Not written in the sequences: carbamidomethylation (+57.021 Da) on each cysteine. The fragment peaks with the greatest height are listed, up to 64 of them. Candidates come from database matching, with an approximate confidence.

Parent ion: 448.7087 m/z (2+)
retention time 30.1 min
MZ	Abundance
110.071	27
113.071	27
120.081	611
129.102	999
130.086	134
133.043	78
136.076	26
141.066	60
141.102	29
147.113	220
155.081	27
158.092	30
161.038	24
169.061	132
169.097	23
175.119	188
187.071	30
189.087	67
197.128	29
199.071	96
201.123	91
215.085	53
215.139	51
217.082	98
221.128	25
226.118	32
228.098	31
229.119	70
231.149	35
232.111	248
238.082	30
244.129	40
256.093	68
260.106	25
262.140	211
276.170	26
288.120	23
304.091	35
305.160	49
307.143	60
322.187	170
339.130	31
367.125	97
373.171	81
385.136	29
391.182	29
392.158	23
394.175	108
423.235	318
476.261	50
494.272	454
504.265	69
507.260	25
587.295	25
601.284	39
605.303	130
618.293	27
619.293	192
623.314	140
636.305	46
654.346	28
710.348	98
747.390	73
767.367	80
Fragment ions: 175.119 y1 +R | 322.187 y2 +F | 423.235 y3 +T | 494.272 y4 +A | 623.314 y5 +E | 710.348 y6 +S | 767.367 y7 +G | 187.071 b2 +EG | 158.092 y1-NH3 | 305.160 y2-NH3 | 476.261 y4-H2O | 605.303 y5-H2O | 169.061 b2-H2O | 256.093 b3-H2O | 385.136 b4-H2O | 288.120 internal-SEA | 120.081 imm. F
ID: EGSEATFR, 99%
Mods: none
Chemical formula: C37H57N11O15
Precursor mass error: -0.8 ppm
Intensity explained: 40%
Backbone bonds with an ion: 7 of 7
Taxon: Homo sapiens
Observed mass: 895.403 Da
Residues the ladder does not order: none

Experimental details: Organism: Homo sapiens. Peptides were generated by digestion with trypsin. Fragmentation: HCD.